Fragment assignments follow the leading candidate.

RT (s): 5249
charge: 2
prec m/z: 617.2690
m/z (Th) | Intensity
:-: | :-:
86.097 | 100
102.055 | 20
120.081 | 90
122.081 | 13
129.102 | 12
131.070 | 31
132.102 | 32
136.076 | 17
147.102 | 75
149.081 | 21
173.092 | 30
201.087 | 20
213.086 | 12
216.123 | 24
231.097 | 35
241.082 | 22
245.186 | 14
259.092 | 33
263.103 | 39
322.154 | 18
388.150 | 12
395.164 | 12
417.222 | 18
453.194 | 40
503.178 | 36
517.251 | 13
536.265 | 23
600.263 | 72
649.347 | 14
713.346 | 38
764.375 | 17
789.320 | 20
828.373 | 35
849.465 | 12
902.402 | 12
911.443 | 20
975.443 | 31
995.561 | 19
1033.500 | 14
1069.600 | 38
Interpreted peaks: 322.15 y2, 453.19 y3, 600.26 y4, 713.35 y5, 828.37 y6, 975.44 y7, 259.09 b2, 536.27 y4-CH4SO, 649.35 y5-CH4SO, 764.38 y6-CH4SO, 911.44 y7-CH4SO, 241.08 b2-H2O, 388.15 b3-H2O, 503.18 b4-H2O, 102.06 a1, 231.10 a2, 263.10 int(FD), 86.10 Imm-L/I, 120.08 Imm-F
Top hit: EEFDLFMRM[+15.9949]
Est. probability: 95%
Other possibilities: EEFDLFM[+15.9949]RM [5%]
Too few site-determining ions to place the modification firmly.
Modifications: oxidation on M9; Monoisotopic mass: 1232.5206 Da; Error: +2.3 ppm; Matched intensity: 60%; Order taken from the database: R8-M9

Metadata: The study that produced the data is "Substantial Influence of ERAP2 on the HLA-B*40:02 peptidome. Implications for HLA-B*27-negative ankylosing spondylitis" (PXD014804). Species sampled: Homo sapiens. Sample conditions: strain: HMy2.C1R transfected with HLA-B*40:02; material: B lymphoblastoid cells; extract: HLA class I-bound peptides (W6/32 immunoaffinity, acid elution). No digest: the peptides were measured without adding a protease. Acquisition: HCD on Q Exactive.